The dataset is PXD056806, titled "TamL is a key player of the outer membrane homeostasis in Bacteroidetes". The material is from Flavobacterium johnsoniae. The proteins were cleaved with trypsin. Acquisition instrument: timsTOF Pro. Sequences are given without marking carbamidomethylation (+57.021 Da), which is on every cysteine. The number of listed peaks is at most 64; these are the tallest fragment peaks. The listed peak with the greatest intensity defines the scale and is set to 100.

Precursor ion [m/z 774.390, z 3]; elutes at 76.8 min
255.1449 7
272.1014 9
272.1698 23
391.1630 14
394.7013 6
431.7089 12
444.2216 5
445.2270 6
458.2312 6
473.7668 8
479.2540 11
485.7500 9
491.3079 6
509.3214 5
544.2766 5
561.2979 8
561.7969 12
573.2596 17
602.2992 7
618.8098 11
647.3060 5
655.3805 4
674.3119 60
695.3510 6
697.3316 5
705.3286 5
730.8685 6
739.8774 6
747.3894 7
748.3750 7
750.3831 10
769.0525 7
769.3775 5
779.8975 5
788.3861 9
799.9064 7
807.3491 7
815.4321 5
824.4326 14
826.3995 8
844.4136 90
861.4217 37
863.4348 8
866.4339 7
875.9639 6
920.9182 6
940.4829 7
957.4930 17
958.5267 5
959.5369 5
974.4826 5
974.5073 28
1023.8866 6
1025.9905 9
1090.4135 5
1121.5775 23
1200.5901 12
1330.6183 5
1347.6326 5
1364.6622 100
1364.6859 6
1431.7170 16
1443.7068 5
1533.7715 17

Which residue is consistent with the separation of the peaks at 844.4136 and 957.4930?
Subtraction gives 113.0794, which matches the residue mass of leucine or isoleucine (L/I) (113.0841).

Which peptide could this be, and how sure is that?
RFAVDASNLFNEIGLTEGDPR
Reliability: almost certain, 99%

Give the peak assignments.
b12: 1364.6622
y8: 844.4136
y6: 674.3119
b8: 861.4217
b9: 974.5073
y2: 272.1698
b10: 1121.5775
y5: 573.2596
y9: 957.4930
b15++: 824.4326
int(FNE): 391.1630
y11: 1200.5901
y9++: 479.2540
y8-H2O: 826.3995
b10++: 561.2979
b7: 747.3894
y2-NH3: 255.1449
b16-NH3++: 866.4339
y9-NH3: 940.4829
y13++: 730.8685
y7-H2O: 769.3775
y12: 1347.6326
b15-H2O++: 815.4321
y4: 444.2216
y13-NH3: 1443.7068
y12-NH3: 1330.6183

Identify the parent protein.
TonB-dependent receptor (BKM63_07250, A0A1J7BVF0), residues 831 to 851; the same sequence is also encoded elsewhere (other genes: 1).